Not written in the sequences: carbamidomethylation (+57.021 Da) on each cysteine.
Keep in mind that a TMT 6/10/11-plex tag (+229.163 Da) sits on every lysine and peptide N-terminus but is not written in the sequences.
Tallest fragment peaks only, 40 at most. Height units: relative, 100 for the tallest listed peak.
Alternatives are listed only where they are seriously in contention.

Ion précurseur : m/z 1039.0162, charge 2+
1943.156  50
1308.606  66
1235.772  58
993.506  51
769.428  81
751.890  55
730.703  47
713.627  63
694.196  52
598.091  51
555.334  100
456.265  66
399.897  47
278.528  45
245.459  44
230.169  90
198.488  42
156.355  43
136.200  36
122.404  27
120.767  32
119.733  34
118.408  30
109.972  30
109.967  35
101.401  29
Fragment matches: 1308.61 is y12, 456.27 is b2, 555.33 is b3, 769.43 is b5, 230.17 is whole tag
Assignment: PEVVDTCSLASPASVCR, 60%
Observed mass: 2076.018 Da

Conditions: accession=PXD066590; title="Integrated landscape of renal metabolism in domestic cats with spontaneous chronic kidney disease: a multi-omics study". Sample from Felis catus. Sample conditions: material: kidney cortex. Protease: trypsin. Run on Orbitrap Fusion Lumos.